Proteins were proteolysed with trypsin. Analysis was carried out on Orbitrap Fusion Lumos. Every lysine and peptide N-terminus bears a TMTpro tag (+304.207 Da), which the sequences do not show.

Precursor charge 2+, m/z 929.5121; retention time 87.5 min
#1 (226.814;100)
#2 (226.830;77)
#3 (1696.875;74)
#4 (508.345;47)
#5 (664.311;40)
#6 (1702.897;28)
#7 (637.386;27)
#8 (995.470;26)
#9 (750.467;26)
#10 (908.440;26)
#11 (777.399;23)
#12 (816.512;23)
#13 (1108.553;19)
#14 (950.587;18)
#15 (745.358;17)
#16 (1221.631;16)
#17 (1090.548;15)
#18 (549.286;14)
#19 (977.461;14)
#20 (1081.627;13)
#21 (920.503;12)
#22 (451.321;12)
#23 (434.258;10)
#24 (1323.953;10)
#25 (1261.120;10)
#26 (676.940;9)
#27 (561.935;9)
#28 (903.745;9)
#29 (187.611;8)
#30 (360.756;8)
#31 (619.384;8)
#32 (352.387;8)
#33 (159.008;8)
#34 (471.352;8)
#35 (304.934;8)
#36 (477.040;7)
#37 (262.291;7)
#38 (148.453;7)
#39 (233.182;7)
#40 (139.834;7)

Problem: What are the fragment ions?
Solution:
y1+	451.321
y2+	508.345
y3+	637.386
y4+	750.467
y6+	950.587
y7+	1081.627
b1+	434.258
b2+	549.286
b3+	664.311
b4+	777.399
b5+	908.440
b6+	995.470
b7+	1108.553
b8+	1221.631
b6-H2O+	977.461
b7-H2O+	1090.548
p-H2O++	920.503

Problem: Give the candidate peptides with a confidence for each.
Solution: EDDLMSILEGK (0.99)

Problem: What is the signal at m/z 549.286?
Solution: The signal at m/z 549.286 corresponds to b2+, namely the first 2 residues (ED), charge 1+.

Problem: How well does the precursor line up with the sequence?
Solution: Calculated m/z: 929.5098; error: +2.5 ppm.

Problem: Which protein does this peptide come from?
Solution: Uncharacterized protein (Bd2369, Q6MKL9), residues 23 to 33.